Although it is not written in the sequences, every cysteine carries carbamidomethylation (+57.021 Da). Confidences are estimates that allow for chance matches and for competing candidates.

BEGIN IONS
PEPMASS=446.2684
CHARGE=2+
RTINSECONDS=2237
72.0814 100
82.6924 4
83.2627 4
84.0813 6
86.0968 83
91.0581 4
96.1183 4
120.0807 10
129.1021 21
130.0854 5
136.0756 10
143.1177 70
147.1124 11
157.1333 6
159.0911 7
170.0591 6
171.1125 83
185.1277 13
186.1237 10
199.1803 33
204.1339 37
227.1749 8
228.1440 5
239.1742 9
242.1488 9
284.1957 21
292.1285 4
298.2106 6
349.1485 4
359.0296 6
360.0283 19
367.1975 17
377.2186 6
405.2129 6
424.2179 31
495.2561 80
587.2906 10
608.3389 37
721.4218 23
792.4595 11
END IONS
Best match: VALIAGYGK (prob. 0.99)
Molecular formula: C42H70N10O11
Theoretical neutral mass: 890.5226 Da
Precursor error: -0.3 ppm
Source protein: Sphingolipid long chain base-responsive protein PIL1 (ASPBRDRAFT_673367, A0A1L9UMG1)
Species: Aspergillus brasiliensis
Precursor neutral mass: 890.522 Da
Order taken from the database: none
Peak assignments:
m/z 72.08: immonium V
m/z 84.08: immonium K-NH3
m/z 86.10: immonium L/I
m/z 129.10: y1-H2O
m/z 130.09: y1-NH3
m/z 136.08: immonium Y
m/z 143.12: a2
m/z 147.11: y1
m/z 157.13: internal AL-CO
m/z 171.11: b2
m/z 185.13: internal AL
m/z 186.12: y2-H2O
m/z 199.18: internal LI-CO
m/z 204.13: y2
m/z 227.17: internal LI
m/z 242.15: internal IAG
m/z 284.20: b3
m/z 292.13: internal AGY
m/z 298.21: internal ALI
m/z 349.15: internal AGYG
m/z 367.20: y3
m/z 405.21: internal IAGY
m/z 424.22: y4
m/z 495.26: y5
m/z 608.34: y6
m/z 721.42: y7
m/z 792.46: y8

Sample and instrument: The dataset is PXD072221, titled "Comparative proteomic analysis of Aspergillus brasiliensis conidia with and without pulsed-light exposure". The biological material was derived from Aspergillus brasiliensis CBS 101740. Experimental condition: strain: CBS 101740; material: conidia; treatment: untreated control; dose: 0 J/cm2. The peptides come from proteins digested with trypsin. The mass spectrometer was Q Exactive HF.